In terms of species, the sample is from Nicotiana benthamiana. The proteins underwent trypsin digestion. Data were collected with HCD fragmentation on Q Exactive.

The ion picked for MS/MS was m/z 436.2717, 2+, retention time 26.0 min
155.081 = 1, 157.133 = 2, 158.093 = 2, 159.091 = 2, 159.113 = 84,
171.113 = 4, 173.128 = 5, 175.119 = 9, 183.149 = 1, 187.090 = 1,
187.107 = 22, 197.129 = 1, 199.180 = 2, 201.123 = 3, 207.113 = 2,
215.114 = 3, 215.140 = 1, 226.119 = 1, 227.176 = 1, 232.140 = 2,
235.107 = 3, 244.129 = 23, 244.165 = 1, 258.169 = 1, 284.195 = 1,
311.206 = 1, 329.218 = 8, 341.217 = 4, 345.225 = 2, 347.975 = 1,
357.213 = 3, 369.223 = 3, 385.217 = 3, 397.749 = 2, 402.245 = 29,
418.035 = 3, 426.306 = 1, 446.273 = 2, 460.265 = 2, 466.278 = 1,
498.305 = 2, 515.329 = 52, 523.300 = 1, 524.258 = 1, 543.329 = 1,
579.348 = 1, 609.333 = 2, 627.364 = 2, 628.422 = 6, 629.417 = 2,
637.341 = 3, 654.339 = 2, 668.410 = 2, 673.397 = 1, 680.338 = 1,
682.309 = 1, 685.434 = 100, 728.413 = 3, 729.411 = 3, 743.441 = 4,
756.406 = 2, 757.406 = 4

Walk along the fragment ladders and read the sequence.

The precursor appears at m/z 436.2717 with charge 2+; its neutral mass is 870.529 Da.

y series, C-terminal end first, starting from the mass of water plus a proton (19.018):
y1 175.119: +156.101 = R
y2 232.140: +57.021 = G
y3 345.225: +113.085 = L/I
y4 402.245: +57.020 = G
y5 515.329: +113.084 = L/I
y7 685.434: +170.105 = possibly A + V, or G + L/I (order not shown)
Last y ion to MH+: 186.10 = possibly S + V (order not shown)

From the N-terminus, the b series, with one proton (1.007) as its origin:
b2 187.107: +186.100 = possibly S + V (order not shown)
b3 244.129: +57.022 = G
b4 357.213: +113.084 = L/I

Reading, N- to C-terminus: <186.100>GLLGLGR (unresolved stretches are given as masses). Mass does not tell L from I, so L stands for either.

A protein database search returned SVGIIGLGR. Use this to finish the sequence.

186.100 Da is SV, whose residues add up to 186.100.
Whole peptide: calculated 870.529 Da, measured 870.529.

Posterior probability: 0.99
Fragment assignments: 175.119 (y1); 232.140 (y2); 345.225 (y3); 402.245 (y4); 515.329 (y5); 258.169 (y5^2); 685.434 (y7); 187.107 (b2); 244.129 (b3); 357.213 (b4); 158.093 (y1-NH3); 215.114 (y2-NH3); 385.217 (y4-NH3); 498.305 (y5-NH3); 668.410 (y7-NH3); 226.119 (b3-H2O); 159.113 (a2); 329.218 (a4); 171.113 (GI internal); 199.180 (II-CO internal); 227.176 (II internal); 284.195 (GII internal); 341.217 (GIIG internal)
Probably co-isolated: RVGFFSSGPPPR/3 at m/z 435.24, with 369.223 (y3); 460.265 (b4); 466.278 (y4); 523.300 (y5)